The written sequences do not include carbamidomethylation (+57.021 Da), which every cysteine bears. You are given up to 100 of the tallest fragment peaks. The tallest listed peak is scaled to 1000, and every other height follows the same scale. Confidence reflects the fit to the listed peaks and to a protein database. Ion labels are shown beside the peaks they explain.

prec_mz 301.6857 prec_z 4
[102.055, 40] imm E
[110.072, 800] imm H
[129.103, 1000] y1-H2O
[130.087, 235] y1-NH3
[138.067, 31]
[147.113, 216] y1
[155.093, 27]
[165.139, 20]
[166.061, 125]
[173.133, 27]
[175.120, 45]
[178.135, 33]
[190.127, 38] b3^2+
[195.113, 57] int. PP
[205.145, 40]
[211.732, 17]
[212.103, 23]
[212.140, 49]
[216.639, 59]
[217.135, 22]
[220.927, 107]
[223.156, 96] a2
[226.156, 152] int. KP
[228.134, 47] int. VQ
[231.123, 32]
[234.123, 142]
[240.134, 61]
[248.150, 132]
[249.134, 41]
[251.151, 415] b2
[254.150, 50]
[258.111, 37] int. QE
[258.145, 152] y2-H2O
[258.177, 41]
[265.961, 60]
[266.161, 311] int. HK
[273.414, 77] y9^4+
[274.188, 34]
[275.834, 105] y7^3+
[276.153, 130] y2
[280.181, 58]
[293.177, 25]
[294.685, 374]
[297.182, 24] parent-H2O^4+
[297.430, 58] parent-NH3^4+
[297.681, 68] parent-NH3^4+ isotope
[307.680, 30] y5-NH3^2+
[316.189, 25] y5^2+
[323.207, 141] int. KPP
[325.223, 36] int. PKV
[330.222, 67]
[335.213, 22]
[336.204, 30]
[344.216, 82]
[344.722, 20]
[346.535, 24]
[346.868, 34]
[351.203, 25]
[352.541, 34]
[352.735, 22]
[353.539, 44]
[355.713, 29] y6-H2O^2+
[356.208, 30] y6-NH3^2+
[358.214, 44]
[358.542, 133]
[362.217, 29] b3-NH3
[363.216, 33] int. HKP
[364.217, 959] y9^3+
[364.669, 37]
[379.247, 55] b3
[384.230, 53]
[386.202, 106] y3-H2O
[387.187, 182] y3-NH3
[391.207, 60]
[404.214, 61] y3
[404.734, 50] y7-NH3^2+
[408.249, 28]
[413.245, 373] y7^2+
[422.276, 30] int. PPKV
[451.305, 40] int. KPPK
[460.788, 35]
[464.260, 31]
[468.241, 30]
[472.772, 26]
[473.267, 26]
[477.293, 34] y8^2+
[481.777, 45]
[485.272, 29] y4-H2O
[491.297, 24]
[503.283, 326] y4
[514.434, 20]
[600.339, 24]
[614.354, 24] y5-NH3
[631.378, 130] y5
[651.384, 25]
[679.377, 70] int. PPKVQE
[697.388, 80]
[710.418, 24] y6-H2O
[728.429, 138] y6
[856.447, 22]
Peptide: LHKPPKVQEK - secure, 99%
Calculated mass: 1202.7135 Da | Precursor mass error: +0.1 ppm | Backbone bonds with an ion: 9 of 9 | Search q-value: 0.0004 | From protein: Alpha-actinin-1 (ACTN1, P12814) | Position in protein: 322-331 | Protein's organism: Homo sapiens | Measured neutral mass: 1202.714 Da | Stretches of unproven order: none

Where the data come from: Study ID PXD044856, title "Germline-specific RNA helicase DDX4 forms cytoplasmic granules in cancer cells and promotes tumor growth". In terms of species, the sample is from Homo sapiens. The sample: treatment: control IgG immunoprecipitation; extract: immunoprecipitate. The protein sample was treated with trypsin for digestion. Note that the data were acquired on LTQ Orbitrap Elite with HCD fragmentation.